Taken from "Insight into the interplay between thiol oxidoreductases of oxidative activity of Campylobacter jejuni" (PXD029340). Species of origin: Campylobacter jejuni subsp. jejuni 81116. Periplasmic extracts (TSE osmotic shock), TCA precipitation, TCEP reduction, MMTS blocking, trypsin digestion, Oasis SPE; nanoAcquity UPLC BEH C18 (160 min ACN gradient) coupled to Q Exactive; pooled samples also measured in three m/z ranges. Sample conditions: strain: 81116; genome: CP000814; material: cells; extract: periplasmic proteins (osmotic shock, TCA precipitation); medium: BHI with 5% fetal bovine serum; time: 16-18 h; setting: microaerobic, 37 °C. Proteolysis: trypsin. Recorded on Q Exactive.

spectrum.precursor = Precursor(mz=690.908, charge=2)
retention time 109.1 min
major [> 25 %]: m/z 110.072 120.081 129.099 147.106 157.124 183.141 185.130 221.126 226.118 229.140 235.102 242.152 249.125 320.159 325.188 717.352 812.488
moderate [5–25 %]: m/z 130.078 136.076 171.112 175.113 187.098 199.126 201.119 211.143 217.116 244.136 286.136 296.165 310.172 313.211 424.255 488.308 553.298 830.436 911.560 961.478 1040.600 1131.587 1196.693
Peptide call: AIGVEVPQVVELK (99%)
Calculated mass: 1379.8024 Da
Intensity explained: 19%
Organism: Campylobacter jejuni
Precursor neutral mass: 1379.801 Da
What each peak is:
m/z 185.13: b_2
m/z 242.15: b_3
m/z 488.31: y_4
m/z 812.49: y_7
m/z 911.56: y_8
m/z 1040.60: y_9
m/z 1196.69: y_11
Likely also present: TFAVMIGEDIQR, charge 2, m/z 690.35; its peaks: b_2 249.13, y_6 717.35, y_7 830.44, y_8 961.48, y_10 1131.59